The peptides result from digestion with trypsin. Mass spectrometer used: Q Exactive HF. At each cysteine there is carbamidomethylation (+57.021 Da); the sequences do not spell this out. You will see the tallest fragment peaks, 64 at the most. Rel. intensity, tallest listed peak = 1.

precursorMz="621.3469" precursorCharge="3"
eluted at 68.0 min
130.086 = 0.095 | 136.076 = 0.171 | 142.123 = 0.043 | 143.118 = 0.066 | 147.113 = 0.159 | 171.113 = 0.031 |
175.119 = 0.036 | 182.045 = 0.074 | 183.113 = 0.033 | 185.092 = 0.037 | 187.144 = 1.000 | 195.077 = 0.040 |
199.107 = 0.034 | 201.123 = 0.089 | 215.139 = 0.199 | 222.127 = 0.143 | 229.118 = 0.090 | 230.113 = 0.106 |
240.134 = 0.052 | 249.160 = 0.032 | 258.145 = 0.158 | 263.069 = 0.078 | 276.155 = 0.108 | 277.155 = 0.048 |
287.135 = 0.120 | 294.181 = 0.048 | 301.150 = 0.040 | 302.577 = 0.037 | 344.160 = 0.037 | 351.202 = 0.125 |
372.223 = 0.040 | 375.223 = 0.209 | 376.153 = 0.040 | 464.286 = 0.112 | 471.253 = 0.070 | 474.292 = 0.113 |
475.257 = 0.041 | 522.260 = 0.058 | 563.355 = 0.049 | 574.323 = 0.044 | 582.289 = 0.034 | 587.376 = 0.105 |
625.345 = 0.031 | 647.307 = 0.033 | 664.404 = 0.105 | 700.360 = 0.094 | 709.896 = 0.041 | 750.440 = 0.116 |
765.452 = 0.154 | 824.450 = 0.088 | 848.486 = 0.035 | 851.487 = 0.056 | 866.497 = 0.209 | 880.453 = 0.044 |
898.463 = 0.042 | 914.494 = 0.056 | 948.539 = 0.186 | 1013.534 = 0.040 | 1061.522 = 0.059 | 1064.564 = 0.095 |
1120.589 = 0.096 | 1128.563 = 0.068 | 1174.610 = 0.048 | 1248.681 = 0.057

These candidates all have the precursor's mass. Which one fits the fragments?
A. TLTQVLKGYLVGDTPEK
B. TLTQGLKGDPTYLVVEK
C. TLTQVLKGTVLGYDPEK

Choice B (TLTQGLKGDPTYLVVEK). The b and y ion matches total 5 for A, 14 for B and 5 for C.

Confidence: 99%
Annotated peaks:
130.09 → y1-NH3
136.08 → immonium Y
143.12 → internal GL-CO
147.11 → y1
171.11 → internal GL
187.14 → a2
199.11 → internal PT
215.14 → b2
230.11 → internal TQ
249.16 → internal YL-CO
258.15 → y2-H2O
276.16 → y2
277.16 → internal YL
287.14 → internal TQG
301.15 → internal KGD
375.22 → y3
474.29 → y4
475.26 → internal PTYL
574.32 → internal PTYLV
587.38 → y5
709.90 → y13²⁺
750.44 → y6
824.45 → y15²⁺
851.49 → y7
914.49 → b9
948.54 → y8
1120.59 → y10
1248.68 → y11
Likely also present: IDM[+15.9949]TTTVLGFK [z=2] - b2 229.12, y2 294.18, y3 351.20, b3 376.15, y4 464.29, y5 563.36, y6 664.40, y7 765.45, y8 866.50, y9 1013.53, y10 1128.56